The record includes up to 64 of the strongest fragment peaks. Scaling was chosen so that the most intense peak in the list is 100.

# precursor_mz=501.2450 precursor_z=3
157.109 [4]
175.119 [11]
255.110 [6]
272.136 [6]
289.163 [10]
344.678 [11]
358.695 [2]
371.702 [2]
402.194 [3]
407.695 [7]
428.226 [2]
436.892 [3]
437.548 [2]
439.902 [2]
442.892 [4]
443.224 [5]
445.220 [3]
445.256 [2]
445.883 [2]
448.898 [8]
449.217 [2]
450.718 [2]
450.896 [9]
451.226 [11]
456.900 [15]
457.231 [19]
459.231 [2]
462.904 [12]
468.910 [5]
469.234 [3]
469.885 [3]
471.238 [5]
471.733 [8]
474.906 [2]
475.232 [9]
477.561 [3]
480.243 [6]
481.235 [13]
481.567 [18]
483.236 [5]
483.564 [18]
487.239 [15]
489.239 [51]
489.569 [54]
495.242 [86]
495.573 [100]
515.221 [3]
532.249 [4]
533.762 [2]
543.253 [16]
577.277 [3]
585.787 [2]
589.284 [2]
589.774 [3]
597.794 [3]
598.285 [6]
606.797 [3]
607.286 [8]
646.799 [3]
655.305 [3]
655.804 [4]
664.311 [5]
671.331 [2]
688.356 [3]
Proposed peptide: DRVGDRDRNENR - near certain, 99%
Mods: none
Chemical formula: C56H96N26O23
Matched intensity: 52%
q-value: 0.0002
Protein's organism: Trichoplusia ni
Observed mass: 1500.713 Da
Annotated peaks: 157.109 = y1-H2O; 175.119 = y1; 255.110 = b2-NH3; 272.136 = b2; 289.163 = y2; 344.678 = y5++; 402.194 = y6++; 407.695 = b7++; 428.226 = b4; 462.904 = y11+++; 471.238 = y7-H2O++; 471.733 = y7-NH3++; 480.243 = y7++; 495.242 = precursor-H2O+++; 495.573 = precursor-NH3+++; 515.221 = y4-NH3; 532.249 = y4; 533.762 = b9-H2O++; 543.253 = b5; 598.285 = b10-H2O++; 606.797 = y10-H2O++; 607.286 = b10++; 655.305 = b11-H2O++; 655.804 = b11-H2O++ iso1; 664.311 = b11++; 671.331 = y5-NH3; 688.356 = y5

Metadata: The biological material was derived from Trichoplusia ni. Conditions of this sample: strain: High Five cells; material: purified recombinant human UBR4/KCMF1/CALM1 complex with copurified insect proteins; extract: HisTrap affinity and size-exclusion purification. Proteolysis was carried out with Asp-N. Instrument: Orbitrap Exploris 480; fragmentation: HCD.